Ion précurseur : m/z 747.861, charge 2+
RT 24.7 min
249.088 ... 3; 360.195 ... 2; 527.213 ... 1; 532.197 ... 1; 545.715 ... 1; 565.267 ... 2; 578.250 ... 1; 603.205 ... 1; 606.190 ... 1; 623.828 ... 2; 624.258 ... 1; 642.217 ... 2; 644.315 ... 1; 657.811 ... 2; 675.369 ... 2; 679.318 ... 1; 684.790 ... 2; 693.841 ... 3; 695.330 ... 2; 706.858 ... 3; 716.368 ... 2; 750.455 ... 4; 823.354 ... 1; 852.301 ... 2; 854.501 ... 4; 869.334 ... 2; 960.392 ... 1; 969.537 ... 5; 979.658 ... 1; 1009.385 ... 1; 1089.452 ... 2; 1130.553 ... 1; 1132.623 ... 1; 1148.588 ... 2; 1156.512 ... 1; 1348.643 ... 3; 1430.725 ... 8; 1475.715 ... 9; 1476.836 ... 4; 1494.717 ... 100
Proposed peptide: M(ox)TNYDVEHTIKK
Conf.: high, 90%
Modifications: oxidation on M1
Explained intensity: 65%
Cleavages seen: 5 of 11
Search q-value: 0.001
From protein: Annexin A6 (ANXA6, P08133)
Residues: 569-580
Taxon: Homo sapiens
Observed mass: 1493.707 Da
Peaks accounted for: 854.501 y7, 969.537 y8 +D, 623.828 y10^2+ +NY, 249.088 b2 +M(ox)T, 869.334 b7, 1348.643 b11, 852.301 b7-NH3, 1089.452 b9-H2O, 545.715 b9-NH3^2+, 1494.717 precursor

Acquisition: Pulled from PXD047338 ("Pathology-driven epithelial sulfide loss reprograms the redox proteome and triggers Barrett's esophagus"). This sample is of Homo sapiens origin. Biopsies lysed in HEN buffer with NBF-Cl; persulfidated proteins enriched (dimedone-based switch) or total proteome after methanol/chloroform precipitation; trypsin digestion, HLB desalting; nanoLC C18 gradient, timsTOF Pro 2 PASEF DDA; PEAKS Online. Experimental condition: material: esophageal biopsy. Proteolysis was carried out with trypsin. Tandem mass spectra were obtained on timsTOF Pro 2.